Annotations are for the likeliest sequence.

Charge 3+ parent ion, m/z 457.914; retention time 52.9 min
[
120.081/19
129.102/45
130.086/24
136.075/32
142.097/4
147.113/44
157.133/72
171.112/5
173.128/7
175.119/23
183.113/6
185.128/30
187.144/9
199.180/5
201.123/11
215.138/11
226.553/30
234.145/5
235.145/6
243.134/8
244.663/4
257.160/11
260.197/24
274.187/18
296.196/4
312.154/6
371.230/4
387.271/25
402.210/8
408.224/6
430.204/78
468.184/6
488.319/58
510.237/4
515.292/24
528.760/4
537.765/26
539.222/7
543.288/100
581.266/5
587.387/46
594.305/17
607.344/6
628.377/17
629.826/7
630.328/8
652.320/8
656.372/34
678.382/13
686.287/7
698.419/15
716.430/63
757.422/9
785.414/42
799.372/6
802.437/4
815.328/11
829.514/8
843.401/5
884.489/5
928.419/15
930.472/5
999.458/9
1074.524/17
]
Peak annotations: [(147.113, "y1"), (260.197, "y2"), (607.344, "y5"), (678.382, "y6"), (408.224, "y7(2+)"), (930.472, "y8"), (1074.524, "y10"), (537.765, "y10(2+)"), (594.305, "y11(2+)"), (629.826, "y12(2+)"), (185.128, "b2"), (129.102, "y1-H2O"), (130.086, "y1-NH3"), (371.230, "y3-H2O"), (528.760, "y10-H2O(2+)"), (157.133, "a2"), (120.081, "imm. F"), (630.328, "y12(2+) M+1")]
Call: IAIGSDHAAFELK - 99%
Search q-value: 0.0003 | Order not fixed by the main ion series: G4-S5, A9-E11
Probably mixed in: RGSEIIEVTIVR, 3+, precursor 457.94. Ions: y1 175.119, y2 274.187, y3 387.271, b4 430.204, y4 488.319, b5 543.288, y5 587.387, b6 656.372, y6 716.430, b7 785.414, y7 829.514, b8 884.489

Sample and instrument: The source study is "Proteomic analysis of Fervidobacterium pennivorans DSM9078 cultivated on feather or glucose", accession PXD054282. The sample was obtained from Fervidobacterium pennivorans DSM 9078. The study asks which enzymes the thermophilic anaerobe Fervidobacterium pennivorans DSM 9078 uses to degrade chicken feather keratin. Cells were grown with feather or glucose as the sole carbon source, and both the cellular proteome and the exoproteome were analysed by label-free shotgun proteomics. Sample details: strain: DSM 9078; genome: CP003260. Proteolysis was carried out with trypsin. The measurements were made on Orbitrap Exploris 480.